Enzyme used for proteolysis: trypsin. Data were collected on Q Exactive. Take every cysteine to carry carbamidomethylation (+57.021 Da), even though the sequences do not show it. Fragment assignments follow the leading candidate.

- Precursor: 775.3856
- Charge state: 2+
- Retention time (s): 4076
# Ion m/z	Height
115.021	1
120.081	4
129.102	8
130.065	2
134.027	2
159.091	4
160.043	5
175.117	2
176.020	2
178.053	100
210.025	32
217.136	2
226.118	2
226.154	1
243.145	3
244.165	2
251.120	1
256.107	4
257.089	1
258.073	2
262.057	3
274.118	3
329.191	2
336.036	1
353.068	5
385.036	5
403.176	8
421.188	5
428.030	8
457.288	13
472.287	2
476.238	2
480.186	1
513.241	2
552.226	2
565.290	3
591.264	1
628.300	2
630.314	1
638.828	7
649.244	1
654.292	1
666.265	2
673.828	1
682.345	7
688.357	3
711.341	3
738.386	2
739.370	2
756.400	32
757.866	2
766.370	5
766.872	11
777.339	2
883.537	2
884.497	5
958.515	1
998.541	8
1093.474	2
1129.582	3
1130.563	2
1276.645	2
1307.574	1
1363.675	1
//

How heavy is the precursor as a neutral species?
1548.757 Da, from (m/z − 1.00728) × 2.

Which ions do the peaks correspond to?
m/z 756.400: y7
m/z 457.288: y4
m/z 766.872: p-17(2+)
m/z 998.541: y9
m/z 403.176: b3-18
m/z 129.102: y1-18
m/z 638.828: y11(2+)
m/z 682.345: y12(2+)
m/z 766.370: p-18(2+)
m/z 421.188: b3
m/z 884.497: y8
m/z 120.081: imm F
m/z 256.107: b2-18
m/z 159.091: imm W
m/z 1129.582: y10
m/z 274.118: b2
m/z 565.290: y10(2+)
m/z 513.241: int. PSDGR
m/z 738.386: y7-18
m/z 739.370: y7-17
m/z 777.339: b6-17
m/z 1093.474: b9
m/z 1276.645: y11
m/z 244.165: y2
m/z 552.226: b4
m/z 666.265: b5
m/z 649.244: b5-17
m/z 1363.675: y12
m/z 673.828: y12-17(2+)
m/z 630.314: y11-17(2+)
m/z 226.154: y2-18

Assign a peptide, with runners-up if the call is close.
WSFMNKPSDGRPK
Confidence: 99%